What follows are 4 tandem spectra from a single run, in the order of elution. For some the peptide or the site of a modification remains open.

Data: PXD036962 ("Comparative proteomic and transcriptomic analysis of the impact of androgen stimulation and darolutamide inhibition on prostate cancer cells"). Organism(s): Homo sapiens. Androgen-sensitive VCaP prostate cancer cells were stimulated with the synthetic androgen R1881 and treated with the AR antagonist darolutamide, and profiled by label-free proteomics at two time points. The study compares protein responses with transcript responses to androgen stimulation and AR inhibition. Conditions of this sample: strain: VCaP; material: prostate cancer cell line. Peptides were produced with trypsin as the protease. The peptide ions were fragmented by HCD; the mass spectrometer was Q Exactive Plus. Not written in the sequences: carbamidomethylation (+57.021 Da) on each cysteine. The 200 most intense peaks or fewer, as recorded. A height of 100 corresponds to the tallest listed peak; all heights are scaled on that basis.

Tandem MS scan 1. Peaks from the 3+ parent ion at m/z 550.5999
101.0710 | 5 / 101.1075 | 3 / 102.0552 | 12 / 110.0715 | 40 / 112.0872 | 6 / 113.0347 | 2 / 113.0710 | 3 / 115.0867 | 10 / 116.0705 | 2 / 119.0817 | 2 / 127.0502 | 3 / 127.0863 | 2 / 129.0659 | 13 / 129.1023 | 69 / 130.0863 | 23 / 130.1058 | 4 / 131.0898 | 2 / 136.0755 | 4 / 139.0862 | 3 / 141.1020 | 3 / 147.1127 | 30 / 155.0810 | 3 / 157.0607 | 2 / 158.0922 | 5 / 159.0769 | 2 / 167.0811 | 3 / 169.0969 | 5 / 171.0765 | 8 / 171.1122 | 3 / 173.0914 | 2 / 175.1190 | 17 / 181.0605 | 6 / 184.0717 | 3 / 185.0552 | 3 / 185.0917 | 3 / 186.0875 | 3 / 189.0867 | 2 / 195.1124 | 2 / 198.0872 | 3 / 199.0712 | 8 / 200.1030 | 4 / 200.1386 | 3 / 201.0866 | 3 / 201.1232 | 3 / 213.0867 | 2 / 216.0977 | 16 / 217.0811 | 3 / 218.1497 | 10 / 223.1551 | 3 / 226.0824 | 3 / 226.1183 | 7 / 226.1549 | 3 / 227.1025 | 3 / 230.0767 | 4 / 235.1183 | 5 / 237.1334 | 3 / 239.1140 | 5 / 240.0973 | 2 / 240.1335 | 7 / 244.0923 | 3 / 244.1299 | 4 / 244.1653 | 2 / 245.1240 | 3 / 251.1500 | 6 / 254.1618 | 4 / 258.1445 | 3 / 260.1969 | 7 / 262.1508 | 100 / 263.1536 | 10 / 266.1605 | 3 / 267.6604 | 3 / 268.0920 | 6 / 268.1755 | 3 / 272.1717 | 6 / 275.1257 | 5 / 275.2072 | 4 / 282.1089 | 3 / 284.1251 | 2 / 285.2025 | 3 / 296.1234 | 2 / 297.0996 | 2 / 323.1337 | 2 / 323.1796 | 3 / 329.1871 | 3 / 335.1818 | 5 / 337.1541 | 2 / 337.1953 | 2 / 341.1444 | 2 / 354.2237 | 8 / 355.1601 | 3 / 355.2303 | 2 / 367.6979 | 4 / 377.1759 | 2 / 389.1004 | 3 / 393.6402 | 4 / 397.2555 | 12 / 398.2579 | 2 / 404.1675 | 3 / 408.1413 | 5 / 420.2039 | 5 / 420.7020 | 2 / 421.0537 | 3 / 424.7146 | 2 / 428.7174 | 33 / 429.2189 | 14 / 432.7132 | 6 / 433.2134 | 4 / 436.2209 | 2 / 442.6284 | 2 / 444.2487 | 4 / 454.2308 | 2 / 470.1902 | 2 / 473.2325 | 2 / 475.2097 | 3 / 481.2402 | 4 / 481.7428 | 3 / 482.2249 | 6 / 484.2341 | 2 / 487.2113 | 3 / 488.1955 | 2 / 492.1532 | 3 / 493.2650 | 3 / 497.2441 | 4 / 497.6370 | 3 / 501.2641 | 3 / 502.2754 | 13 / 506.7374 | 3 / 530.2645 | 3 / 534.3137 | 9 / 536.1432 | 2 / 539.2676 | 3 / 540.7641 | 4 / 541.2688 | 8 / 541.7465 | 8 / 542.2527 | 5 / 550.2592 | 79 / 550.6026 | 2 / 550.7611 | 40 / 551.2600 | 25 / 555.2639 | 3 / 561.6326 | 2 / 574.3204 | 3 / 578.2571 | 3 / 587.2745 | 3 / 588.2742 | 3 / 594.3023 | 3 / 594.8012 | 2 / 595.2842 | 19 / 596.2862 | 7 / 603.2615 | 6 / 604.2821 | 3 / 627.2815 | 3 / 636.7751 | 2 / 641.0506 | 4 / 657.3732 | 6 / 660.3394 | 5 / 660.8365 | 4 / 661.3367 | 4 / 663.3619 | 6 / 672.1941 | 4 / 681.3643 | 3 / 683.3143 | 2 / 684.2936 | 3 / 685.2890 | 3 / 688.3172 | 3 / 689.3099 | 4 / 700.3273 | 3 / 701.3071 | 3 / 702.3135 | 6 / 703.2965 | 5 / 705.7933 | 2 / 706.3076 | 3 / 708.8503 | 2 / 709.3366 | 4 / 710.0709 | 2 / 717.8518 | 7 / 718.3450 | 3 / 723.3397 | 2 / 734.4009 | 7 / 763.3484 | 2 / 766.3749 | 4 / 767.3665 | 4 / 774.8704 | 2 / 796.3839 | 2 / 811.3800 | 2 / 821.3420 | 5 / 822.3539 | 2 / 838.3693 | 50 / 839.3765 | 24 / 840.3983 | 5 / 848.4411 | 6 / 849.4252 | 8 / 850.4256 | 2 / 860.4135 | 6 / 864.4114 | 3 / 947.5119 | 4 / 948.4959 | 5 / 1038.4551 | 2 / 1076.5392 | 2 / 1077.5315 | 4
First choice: TNN(deam)DKEVNAEHHIK (50%); else TNNDKEVN(deam)AEHHIK (50%)
The doubt is over which residue is modified.
Protein match: Transport and Golgi organization protein 1 homolog (MIA3, Q5JRA6); Location: 452-465; Measured neutral mass: 1648.778 Da
Peaks accounted for (first sequence):
| m/z | ion |
|---|---|
| 101.1075 | imm(K) |
| 102.0552 | imm(E) |
| 110.0715 | imm(H) |
| 129.1023 | y1-H2O |
| 130.0863 | y1-NH3 |
| 130.1058 | y1-H2O M+1 |
| 131.0898 | y1-NH3 M+1 |
| 147.1127 | y1 |
| 198.0872 | b2-H2O |
| 199.0712 | b2-NH3 |
| 216.0977 | b2 |
| 260.1969 | y2 |
| 267.6604 | y4^2+ |
| 323.1796 | y5-H2O^2+ |
| 367.6979 | y6^2+ |
| 397.2555 | y3 |
| 398.2579 | y3 M+1 |
| 404.1675 | internal EHH |
| 488.1955 | internal N(deam)DKE |
| 530.2645 | y9-NH3^2+ |
| 534.3137 | y4 |
| 550.6026 | parent^3+ |
| 627.2815 | b11^2+ |
| 660.3394 | y11^2+ |
| 660.8365 | y11^2+ M+1 |
| 661.3367 | y11^2+ M+2 |
| 663.3619 | y5 |
| 703.2965 | b6 |
| 708.8503 | y12-H2O^2+ |
| 709.3366 | y12-NH3^2+ |
| 717.8518 | y12^2+ |
| 734.4009 | y6 |
| 774.8704 | y13^2+ |
| 848.4411 | y7 |
| 947.5119 | y8 |
| 1076.5392 | y9 |

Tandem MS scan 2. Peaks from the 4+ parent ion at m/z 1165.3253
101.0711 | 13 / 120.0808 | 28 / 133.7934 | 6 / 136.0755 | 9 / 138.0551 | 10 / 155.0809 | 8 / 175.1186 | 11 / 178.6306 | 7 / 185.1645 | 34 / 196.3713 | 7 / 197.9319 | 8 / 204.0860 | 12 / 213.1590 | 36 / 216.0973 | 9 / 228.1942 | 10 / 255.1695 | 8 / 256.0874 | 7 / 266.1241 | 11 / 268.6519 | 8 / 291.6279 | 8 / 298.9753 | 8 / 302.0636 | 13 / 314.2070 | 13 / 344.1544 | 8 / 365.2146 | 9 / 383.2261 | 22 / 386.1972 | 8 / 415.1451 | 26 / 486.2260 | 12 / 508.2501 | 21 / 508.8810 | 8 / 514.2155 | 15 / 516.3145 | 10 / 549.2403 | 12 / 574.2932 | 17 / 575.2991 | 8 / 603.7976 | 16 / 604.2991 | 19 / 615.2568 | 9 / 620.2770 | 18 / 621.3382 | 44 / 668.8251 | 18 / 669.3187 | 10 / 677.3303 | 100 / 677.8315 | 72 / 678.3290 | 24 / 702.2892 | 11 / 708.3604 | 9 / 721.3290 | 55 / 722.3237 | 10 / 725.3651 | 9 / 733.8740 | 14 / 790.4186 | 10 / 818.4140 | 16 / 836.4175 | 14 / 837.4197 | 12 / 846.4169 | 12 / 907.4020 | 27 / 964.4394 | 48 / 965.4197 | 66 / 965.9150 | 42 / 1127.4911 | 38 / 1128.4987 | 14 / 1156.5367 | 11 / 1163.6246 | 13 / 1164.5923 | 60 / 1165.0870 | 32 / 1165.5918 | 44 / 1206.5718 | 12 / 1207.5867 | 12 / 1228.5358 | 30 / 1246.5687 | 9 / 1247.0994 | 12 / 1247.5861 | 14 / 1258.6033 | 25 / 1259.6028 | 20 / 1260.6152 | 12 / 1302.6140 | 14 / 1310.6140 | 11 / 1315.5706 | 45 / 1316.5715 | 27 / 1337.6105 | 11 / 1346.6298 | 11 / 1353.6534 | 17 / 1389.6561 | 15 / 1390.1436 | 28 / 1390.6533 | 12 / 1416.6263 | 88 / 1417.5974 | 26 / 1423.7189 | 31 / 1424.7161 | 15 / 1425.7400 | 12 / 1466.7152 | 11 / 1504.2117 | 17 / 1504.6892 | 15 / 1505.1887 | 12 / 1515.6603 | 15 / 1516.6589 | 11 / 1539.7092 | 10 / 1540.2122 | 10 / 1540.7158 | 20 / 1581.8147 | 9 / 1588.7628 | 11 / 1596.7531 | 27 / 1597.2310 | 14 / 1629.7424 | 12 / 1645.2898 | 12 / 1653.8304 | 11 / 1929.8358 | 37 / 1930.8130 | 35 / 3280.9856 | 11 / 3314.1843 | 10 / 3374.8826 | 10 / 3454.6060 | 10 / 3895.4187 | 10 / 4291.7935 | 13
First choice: HQELLSQQQNFILATQSAQAFLDQHGHN(deam)LTPEEQQMLQQK (60%); else HQELLSQQQNFILATQSAQAFLDQHGHNLTPEEQQMLQQK isolated at M+1 (10%); else HQELLSQQQNFILATQSAQAFLDQ(deam)HGHNLTPEEQQMLQQK (10%); else other (20%)
Protein match: Microtubule-actin cross-linking factor 1, isoforms 1/2/3/4/5 (MACF1, Q9UPN3); Location: 3816-3855; Measured neutral mass: 4657.272 Da
Peaks accounted for (first sequence):
| m/z | ion |
|---|---|
| 101.0711 | imm(Q) |
| 120.0808 | imm(F) |
| 266.1241 | b2 |
| 314.2070 | internal LLS |
| 344.1544 | internal SQQ |
| 386.1972 | y3-NH3 |
| 508.2501 | b4 |
| 516.3145 | y4 |
| 603.7976 | b10^2+ |
| 604.2991 | b5-NH3 |
| 621.3382 | b5 |
| 668.8251 | b11-NH3^2+ |
| 677.3303 | b11^2+ |
| 677.8315 | b11^2+ M+1 |
| 678.3290 | b11^2+ M+2 |
| 708.3604 | b6 |
| 721.3290 | y18^3+ |
| 725.3651 | b12-NH3^2+ |
| 733.8740 | b12^2+ |
| 790.4186 | b13^2+ |
| 818.4140 | b7-H2O |
| 836.4175 | b7 |
| 837.4197 | b7 M+1 |
| 1206.5718 | b10 |
| 1247.0994 | y21^2+ |
| 1258.6033 | y10 |
| 1259.6028 | y10 M+1 |
| 1260.6152 | y10 M+2 |
| 1302.6140 | y22-NH3^2+ |
| 1337.6105 | y23-H2O^2+ |
| 1346.6298 | y23^2+ |
| 1353.6534 | b11 |
| 1390.1436 | y24^2+ |
| 1390.6533 | y24^2+ M+1 |
| 1466.7152 | b12 |
| 1504.6892 | y26^2+ |
| 1505.1887 | y26^2+ M+1 |
| 1596.7531 | y28^2+ |

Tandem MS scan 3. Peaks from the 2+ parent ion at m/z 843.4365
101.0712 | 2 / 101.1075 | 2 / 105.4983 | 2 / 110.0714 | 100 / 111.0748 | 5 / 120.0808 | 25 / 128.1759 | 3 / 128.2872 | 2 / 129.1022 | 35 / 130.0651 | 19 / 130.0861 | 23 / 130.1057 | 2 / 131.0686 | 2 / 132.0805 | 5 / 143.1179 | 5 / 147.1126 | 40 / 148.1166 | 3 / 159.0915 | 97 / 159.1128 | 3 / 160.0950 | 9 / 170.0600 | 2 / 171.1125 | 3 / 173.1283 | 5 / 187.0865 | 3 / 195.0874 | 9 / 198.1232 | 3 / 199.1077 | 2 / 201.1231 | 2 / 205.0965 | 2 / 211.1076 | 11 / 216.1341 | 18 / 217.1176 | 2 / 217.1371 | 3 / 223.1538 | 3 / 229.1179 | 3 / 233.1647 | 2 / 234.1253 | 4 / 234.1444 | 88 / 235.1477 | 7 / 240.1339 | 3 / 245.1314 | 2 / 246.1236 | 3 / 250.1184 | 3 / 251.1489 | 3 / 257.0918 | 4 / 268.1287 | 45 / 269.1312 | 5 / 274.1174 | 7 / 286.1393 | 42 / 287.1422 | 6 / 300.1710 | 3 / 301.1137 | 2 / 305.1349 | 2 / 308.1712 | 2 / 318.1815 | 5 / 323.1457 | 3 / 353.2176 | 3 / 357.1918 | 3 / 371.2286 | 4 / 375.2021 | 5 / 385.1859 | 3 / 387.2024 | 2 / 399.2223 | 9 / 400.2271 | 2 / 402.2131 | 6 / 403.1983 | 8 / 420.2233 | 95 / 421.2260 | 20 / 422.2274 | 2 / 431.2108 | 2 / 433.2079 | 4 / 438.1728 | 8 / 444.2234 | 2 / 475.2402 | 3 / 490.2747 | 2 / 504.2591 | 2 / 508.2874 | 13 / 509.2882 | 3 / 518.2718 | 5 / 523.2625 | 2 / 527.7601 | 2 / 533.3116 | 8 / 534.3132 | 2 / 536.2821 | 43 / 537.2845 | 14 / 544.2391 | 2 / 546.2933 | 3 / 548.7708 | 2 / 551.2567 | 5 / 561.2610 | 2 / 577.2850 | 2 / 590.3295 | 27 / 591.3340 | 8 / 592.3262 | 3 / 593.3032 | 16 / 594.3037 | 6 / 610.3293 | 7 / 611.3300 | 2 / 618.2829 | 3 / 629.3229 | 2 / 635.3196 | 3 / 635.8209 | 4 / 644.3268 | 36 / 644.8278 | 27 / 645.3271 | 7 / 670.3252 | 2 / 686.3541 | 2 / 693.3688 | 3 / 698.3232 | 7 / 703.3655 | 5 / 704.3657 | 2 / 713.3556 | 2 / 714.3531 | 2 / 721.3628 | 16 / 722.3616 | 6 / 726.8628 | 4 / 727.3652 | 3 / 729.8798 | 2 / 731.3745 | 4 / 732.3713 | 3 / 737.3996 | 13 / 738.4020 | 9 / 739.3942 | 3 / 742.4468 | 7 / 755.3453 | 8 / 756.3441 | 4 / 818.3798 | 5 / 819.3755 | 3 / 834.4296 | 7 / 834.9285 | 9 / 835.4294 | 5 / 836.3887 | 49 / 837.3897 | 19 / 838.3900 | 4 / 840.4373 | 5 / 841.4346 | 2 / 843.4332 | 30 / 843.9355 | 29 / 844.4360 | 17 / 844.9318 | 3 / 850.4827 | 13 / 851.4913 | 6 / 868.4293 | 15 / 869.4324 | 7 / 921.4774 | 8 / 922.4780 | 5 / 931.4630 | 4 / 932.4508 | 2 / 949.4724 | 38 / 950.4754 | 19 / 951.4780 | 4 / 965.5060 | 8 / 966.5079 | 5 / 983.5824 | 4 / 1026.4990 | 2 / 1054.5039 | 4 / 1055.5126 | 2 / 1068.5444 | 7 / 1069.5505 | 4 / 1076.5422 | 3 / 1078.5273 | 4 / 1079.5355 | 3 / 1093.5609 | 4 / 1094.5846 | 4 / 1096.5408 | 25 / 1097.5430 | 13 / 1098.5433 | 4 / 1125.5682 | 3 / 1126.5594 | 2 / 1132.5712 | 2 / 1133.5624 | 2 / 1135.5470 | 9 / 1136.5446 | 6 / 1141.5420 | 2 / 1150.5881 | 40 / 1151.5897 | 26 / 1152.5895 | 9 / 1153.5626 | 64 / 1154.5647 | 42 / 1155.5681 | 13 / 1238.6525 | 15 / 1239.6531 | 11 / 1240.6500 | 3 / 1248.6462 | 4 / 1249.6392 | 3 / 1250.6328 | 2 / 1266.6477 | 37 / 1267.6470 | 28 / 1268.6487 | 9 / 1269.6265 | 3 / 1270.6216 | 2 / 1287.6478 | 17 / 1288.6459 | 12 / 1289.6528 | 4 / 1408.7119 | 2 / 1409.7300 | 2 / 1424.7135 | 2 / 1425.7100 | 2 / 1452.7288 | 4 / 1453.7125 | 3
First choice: (fo)-LSGLHGQDLFGIWSK (90%)
Modifications: formylation on the N-terminus; Protein match: Prostatic acid phosphatase (ACP3, P15309); Location: 194-208; Measured neutral mass: 1684.858 Da
Peaks accounted for:
| m/z | ion |
|---|---|
| 101.0712 | imm(Q) |
| 101.1075 | imm(K) |
| 110.0714 | imm(H) |
| 111.0748 | imm(H) M+1 |
| 120.0808 | imm(F) |
| 129.1022 | y1-H2O |
| 130.0861 | y1-NH3 |
| 130.1057 | y1-H2O M+1 |
| 143.1179 | internal GL-CO |
| 147.1126 | y1 |
| 148.1166 | y1 M+1 |
| 159.0915 | imm(W) |
| 160.0950 | imm(W) M+1 |
| 171.1125 | internal GL |
| 195.0874 | internal HG |
| 201.1231 | a2 |
| 205.0965 | internal FG |
| 211.1076 | b2-H2O |
| 216.1341 | y2-H2O |
| 217.1176 | y2-NH3 |
| 217.1371 | y2-H2O M+1 |
| 223.1538 | internal LH-CO |
| 229.1179 | b2 |
| 234.1444 | y2 |
| 235.1477 | y2 M+1 |
| 246.1236 | internal WS-CO |
| 251.1489 | internal LH |
| 268.1287 | b3-H2O |
| 269.1312 | b3-H2O M+1 |
| 274.1174 | internal WS |
| 286.1393 | b3 |
| 287.1422 | b3 M+1 |
| 300.1710 | internal IW |
| 301.1137 | internal GQD |
| 308.1712 | internal GLH |
| 318.1815 | internal LFG |
| 323.1457 | internal HGQ |
| 357.1918 | internal GIW |
| 371.2286 | a4 |
| 387.2024 | internal IWS |
| 399.2223 | b4 |
| 400.2271 | b4 M+1 |
| 402.2131 | y3-H2O |
| 403.1983 | y3-NH3 |
| 420.2233 | y3 |
| 421.2260 | y3 M+1 |
| 422.2274 | y3 M+2 |
| 433.2079 | internal DLFG |
| 438.1728 | internal HGQD |
| 444.2234 | internal GIWS |
| 475.2402 | b9^2+ |
| 504.2591 | internal FGIW |
| 508.2874 | a5 |
| 509.2882 | a5 M+1 |
| 518.2718 | b5-H2O |
| 533.3116 | y4 |
| 534.3132 | y4 M+1 |
| 536.2821 | b5 |
| 537.2845 | b5 M+1 |
| 548.7708 | b10^2+ |
| 577.2850 | b11^2+ |
| 590.3295 | y5 |
| 591.3340 | y5 M+1 |
| 593.3032 | b6 |
| 594.3037 | b6 M+1 |
| 635.3196 | y11-H2O^2+ |
| 635.8209 | y11-H2O^2+ M+1 |
| 644.3268 | y11^2+ |
| 644.8278 | y11^2+ M+1 |
| 645.3271 | y11^2+ M+2 |
| 693.3688 | a7 |
| 721.3628 | b7 |
| 722.3616 | b7 M+1 |
| 726.8628 | b13^2+ |
| 727.3652 | b13^2+ M+1 |
| 737.3996 | y6 |
| 738.4020 | y6 M+1 |
| 818.3798 | b8-H2O |
| 834.4296 | parent-H2O^2+ |
| 834.9285 | parent-NH3^2+ |
| 835.4294 | parent-NH3^2+ M+1 |
| 836.3887 | b8 |
| 837.3897 | b8 M+1 |
| 838.3900 | b8 M+2 |
| 843.4332 | parent^2+ |
| 843.9355 | parent^2+ M+1 |
| 844.4360 | parent^2+ M+2 |
| 844.9318 | parent^2+ M+3 |
| 850.4827 | y7 |
| 851.4913 | y7 M+1 |
| 921.4774 | a9 |
| 922.4780 | a9 M+1 |
| 931.4630 | b9-H2O |
| 932.4508 | b9-NH3 |
| 949.4724 | b9 |
| 950.4754 | b9 M+1 |
| 951.4780 | b9 M+2 |
| 965.5060 | y8 |
| 966.5079 | y8 M+1 |
| 1068.5444 | a10 |
| 1069.5505 | a10 M+1 |
| 1076.5422 | y9-NH3 |
| 1078.5273 | b10-H2O |
| 1079.5355 | b10-H2O M+1 |
| 1093.5609 | y9 |
| 1096.5408 | b10 |
| 1097.5430 | b10 M+1 |
| 1098.5433 | b10 M+2 |
| 1125.5682 | a11 |
| 1132.5712 | y10-H2O |
| 1135.5470 | b11-H2O |
| 1136.5446 | b11-H2O M+1 |
| 1150.5881 | y10 |
| 1151.5897 | y10 M+1 |
| 1152.5895 | y10 M+2 |
| 1153.5626 | b11 |
| 1154.5647 | b11 M+1 |
| 1155.5681 | b11 M+2 |
| 1238.6525 | a12 |
| 1239.6531 | a12 M+1 |
| 1240.6500 | a12 M+2 |
| 1248.6462 | b12-H2O |
| 1249.6392 | b12-H2O M+1 |
| 1250.6328 | b12-H2O M+2 |
| 1266.6477 | b12 |
| 1267.6470 | b12 M+1 |
| 1268.6487 | b12 M+2 |
| 1269.6265 | y11-H2O |
| 1270.6216 | y11-H2O M+1 |
| 1287.6478 | y11 |
| 1288.6459 | y11 M+1 |
| 1289.6528 | y11 M+2 |
| 1452.7288 | b13 |

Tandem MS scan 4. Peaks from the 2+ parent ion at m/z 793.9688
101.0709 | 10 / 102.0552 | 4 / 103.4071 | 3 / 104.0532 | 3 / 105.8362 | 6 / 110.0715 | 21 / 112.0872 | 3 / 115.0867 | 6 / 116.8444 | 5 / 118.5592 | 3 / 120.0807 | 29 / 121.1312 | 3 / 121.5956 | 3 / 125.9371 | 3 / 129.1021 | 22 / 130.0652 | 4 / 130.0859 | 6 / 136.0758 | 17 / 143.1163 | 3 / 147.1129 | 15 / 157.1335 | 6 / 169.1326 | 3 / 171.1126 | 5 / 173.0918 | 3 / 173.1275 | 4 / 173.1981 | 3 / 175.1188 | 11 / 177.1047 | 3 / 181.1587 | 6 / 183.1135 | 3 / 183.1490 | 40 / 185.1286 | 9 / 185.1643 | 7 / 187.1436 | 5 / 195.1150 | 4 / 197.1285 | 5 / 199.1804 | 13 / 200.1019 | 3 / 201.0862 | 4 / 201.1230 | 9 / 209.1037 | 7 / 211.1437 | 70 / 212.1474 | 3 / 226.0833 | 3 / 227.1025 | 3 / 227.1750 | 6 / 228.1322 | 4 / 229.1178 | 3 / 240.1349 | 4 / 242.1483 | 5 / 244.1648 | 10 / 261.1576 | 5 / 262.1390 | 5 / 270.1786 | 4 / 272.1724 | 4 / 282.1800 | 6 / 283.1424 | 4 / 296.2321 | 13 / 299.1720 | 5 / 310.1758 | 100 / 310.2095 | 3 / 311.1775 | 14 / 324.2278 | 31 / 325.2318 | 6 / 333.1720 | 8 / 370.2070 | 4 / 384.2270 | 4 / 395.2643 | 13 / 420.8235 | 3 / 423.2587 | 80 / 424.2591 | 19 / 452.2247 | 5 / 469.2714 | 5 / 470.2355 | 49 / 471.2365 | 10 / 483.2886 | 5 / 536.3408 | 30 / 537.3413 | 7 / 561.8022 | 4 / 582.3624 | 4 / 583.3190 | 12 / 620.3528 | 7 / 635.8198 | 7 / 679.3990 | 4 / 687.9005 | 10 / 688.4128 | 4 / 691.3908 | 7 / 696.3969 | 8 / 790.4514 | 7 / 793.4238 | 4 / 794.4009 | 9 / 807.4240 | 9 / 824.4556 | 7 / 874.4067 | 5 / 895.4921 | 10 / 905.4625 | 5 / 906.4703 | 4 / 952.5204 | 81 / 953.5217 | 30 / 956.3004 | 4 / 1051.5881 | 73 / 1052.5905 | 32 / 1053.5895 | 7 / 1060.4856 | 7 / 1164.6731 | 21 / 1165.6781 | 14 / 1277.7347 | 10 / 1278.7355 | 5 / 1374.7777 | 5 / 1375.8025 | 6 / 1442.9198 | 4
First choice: (fo)-ALPLIVGAQLIHADK (90%)
Modifications: formylation on the N-terminus; Protein match: Heterochromatin protein 1-binding protein 3 (HP1BP3, Q5SSJ5); Location: 15-29; Measured neutral mass: 1585.923 Da
Peaks accounted for:
| m/z | ion |
|---|---|
| 101.0709 | imm(Q) |
| 110.0715 | imm(H) |
| 129.1021 | y1-H2O |
| 130.0859 | y1-NH3 |
| 147.1129 | y1 |
| 183.1490 | internal LP-CO |
| 185.1286 | a2 |
| 195.1150 | b2-H2O |
| 199.1804 | internal LI-CO |
| 200.1019 | internal AQ |
| 209.1037 | internal HA |
| 211.1437 | internal LP |
| 212.1474 | internal LP M+1 |
| 227.1750 | internal LI |
| 228.1322 | internal VGA |
| 242.1483 | internal QL |
| 262.1390 | y2 |
| 270.1786 | internal IVG |
| 282.1800 | a3 |
| 310.1758 | b3 |
| 311.1775 | b3 M+1 |
| 324.2278 | internal LPL |
| 325.2318 | internal LPL M+1 |
| 333.1720 | y3 |
| 370.2070 | internal GAQL |
| 395.2643 | a4 |
| 423.2587 | b4 |
| 424.2591 | b4 M+1 |
| 452.2247 | y4-H2O |
| 470.2355 | y4 |
| 471.2365 | y4 M+1 |
| 536.3408 | b5 |
| 537.3413 | b5 M+1 |
| 583.3190 | y5 |
| 679.3990 | y13-NH3^2+ |
| 687.9005 | y13^2+ |
| 696.3969 | y6 |
| 807.4240 | y7-NH3 |
| 824.4556 | y7 |
| 895.4921 | y8 |
| 952.5204 | y9 |
| 953.5217 | y9 M+1 |
| 1051.5881 | y10 |
| 1052.5905 | y10 M+1 |
| 1053.5895 | y10 M+2 |
| 1164.6731 | y11 |
| 1165.6781 | y11 M+1 |
| 1277.7347 | y12 |
| 1278.7355 | y12 M+1 |